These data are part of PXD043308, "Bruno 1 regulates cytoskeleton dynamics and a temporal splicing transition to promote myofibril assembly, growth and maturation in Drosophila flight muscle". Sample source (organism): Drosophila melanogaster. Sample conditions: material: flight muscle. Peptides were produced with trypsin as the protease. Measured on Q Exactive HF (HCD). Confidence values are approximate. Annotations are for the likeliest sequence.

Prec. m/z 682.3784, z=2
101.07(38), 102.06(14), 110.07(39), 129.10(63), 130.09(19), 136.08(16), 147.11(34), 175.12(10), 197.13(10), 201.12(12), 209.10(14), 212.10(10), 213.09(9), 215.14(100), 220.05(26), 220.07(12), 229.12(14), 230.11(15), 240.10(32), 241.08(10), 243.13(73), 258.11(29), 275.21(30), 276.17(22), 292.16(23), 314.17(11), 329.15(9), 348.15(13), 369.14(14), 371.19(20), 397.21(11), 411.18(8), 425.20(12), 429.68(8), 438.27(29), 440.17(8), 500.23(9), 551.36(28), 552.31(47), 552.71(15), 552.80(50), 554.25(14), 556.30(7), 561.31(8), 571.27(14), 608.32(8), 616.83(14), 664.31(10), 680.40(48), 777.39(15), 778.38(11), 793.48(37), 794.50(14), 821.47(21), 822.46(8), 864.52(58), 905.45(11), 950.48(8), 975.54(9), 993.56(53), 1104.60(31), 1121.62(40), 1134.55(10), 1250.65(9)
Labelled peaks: 147.11 y1 +K, 275.21 y2 +K, 438.27 y3 +Y, 551.36 y4 +L, 680.40 y5 +E, 793.48 y6 +I, 864.52 y7 +A, 993.56 y8 +E, 1121.62 y9 +Q, 561.31 y9^2, 1250.65 y10 +E, 243.13 b2 +LE, 371.19 b3 +Q, 500.23 b4 +E, 571.27 b5 +A, 129.10 y1-18, 130.09 y1-17, 1104.60 y9-17, 552.31 y9-18^2, 552.80 y9-17^2, 616.83 y10-18^2, 554.25 b5-17, 215.14 a2, 230.11 internal EQ-28, 240.10 internal EQ-18, 258.11 internal EQ, 292.16 internal YK, 314.17 internal EAI, 329.15 internal QEA, 101.07 immonium Q, 102.06 immonium E, 136.08 immonium Y
What it could be:
1. LEQEAIELYKK, probability 0.99
Elemental formula: C62H102N14O20
Theoretical neutral mass: 1362.7395 Da
Precursor mass error: +2.0 ppm
Share of listed intensity explained: 71%
Bond coverage: 10 of 10
Species: Drosophila melanogaster